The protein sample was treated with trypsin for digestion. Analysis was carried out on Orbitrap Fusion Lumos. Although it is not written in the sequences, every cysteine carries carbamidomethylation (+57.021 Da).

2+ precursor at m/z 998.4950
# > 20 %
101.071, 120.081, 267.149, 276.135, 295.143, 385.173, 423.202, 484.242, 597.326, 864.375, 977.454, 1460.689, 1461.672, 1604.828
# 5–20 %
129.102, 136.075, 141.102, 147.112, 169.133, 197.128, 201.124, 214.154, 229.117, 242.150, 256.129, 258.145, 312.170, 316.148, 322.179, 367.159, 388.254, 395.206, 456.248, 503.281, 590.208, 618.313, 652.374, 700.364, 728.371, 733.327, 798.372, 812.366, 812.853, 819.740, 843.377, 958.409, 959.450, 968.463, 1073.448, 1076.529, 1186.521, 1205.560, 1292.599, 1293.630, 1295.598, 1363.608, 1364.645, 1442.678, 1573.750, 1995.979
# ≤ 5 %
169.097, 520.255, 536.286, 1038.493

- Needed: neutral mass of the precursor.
  Evaluating 2 × (m/z − 1.00728) gives 1994.975 Da.

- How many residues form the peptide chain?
  Peptide length = 17 residues.

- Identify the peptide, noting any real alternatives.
  FFQIPASEVLMDDDLQK
Probability correct: 99%

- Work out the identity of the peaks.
  423.20 [b_3], 267.15 [a_2], 101.07 [Imm-Q], 1460.69 [y_13], 295.14 [b_2], 120.08 [Imm-F], 864.38 [y_7], 977.45 [y_8], 484.24 [int PASEV], 385.17 [int PASE], 276.14 [int FQ], 597.33 [int PASEVL], 733.33 [y_6], 214.15 [int QI-CO], 1995.98 [precursor], 618.31 [y_5], 1292.60 [y_11], 1076.53 [y_9], 503.28 [y_4], 256.13 [int PAS], 388.25 [y_3], 201.12 [int EV-CO], 316.15 [int SEV], 147.11 [y_1], 395.21 [a_3], 242.15 [int QI], 129.10 [y_1-H2O], 229.12 [int EV], 1205.56 [y_10], 141.10 [int PA-CO], 1442.68 [y_13-H2O], 959.45 [y_8-H2O], 258.15 [y_2-NH3], 536.29 [b_4], 169.10 [int PA]